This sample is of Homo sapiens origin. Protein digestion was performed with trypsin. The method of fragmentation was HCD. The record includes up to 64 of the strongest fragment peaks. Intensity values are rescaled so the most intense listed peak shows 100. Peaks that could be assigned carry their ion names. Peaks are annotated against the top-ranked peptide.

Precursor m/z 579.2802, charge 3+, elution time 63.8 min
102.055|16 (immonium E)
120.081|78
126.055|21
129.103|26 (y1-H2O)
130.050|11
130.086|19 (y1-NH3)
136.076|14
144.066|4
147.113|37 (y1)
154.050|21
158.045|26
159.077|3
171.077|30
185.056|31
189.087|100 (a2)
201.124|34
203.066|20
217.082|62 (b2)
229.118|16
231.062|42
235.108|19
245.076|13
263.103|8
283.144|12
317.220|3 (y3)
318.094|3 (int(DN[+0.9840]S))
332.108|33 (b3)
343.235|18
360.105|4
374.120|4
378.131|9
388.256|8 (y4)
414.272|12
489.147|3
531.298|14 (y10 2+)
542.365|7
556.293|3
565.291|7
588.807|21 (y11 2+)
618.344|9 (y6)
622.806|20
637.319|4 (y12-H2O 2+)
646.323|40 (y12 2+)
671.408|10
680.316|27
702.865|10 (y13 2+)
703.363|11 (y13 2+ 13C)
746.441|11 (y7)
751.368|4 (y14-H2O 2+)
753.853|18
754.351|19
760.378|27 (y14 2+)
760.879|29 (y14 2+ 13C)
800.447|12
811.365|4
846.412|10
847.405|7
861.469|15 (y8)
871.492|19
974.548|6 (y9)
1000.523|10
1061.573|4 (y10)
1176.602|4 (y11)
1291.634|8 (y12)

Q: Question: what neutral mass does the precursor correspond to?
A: Mass (neutral) 1734.819 Da, computed as (m/z − 1.00728) × 3.

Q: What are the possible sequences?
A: SEDLDN[+0.9840]SIDKTEAGIK (very high)
Another precursor seems to contribute: DDFDDEEAEEKAPVK [z=3] - b2 231.062, y3 343.235, b3 378.131, y4 414.272, y5 542.365, y6 671.408, y7 800.447, y8 871.492